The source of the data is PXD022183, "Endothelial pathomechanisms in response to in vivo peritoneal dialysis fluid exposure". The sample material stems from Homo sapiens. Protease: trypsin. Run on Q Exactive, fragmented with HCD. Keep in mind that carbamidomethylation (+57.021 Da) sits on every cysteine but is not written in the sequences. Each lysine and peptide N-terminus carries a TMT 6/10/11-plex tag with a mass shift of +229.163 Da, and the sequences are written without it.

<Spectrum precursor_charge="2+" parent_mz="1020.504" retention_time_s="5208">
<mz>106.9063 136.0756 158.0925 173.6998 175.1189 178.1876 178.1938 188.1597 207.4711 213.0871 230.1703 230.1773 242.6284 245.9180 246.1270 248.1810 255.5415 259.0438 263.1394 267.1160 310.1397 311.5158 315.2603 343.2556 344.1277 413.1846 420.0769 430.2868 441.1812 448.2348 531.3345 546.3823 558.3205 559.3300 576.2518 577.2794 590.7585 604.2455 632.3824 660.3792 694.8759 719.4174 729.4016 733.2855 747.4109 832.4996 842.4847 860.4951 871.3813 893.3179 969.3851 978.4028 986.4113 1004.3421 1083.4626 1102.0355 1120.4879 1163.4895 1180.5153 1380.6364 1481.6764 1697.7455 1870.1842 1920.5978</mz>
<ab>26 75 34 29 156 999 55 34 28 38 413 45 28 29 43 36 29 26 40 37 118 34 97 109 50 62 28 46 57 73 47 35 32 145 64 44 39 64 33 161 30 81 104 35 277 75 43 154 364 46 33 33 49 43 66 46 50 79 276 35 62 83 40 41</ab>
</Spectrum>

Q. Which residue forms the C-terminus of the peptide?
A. Arginine, R.

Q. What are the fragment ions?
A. 230.1703 [intact tag]; 871.3813 [y_6]; 747.4109 [b_5]; 1180.5153 [y_9]; 660.3792 [b_4]; 175.1189 [y_1]; 860.4951 [b_6]; 559.3300 [b_3]; 310.1397 [internal PPD]; 343.2556 [b_1]; 729.4016 [b_5-H2O]; 315.2603 [a_1]; 1697.7455 [y_14]; 719.4174 [a_5]; 1163.4895 [y_9-NH3]; 832.4996 [a_6]; 136.0756 [immonium Y]; 448.2348 [y_3]; 1083.4626 [y_8]; 604.2455 [internal PPDMY]; 1481.6764 [y_12]; 441.1812 [internal PPDM]; 344.1277 [internal PDM]; 986.4113 [y_7]; 531.3345 [a_3]; 430.2868 [b_2]; 577.2794 [y_4]; 842.4847 [b_6-H2O]; 590.7585 [y_9++]; 213.0871 [internal PD]; 1380.6364 [y_11]; 733.2855 [internal PPDMYE]; 158.0925 [y_1-NH3]; 632.3824 [a_4]; 969.3851 [y_7-NH3]

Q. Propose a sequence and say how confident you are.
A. ISETSLPPDMYECLR (0.99)

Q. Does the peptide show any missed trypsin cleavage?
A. The peptide contains none.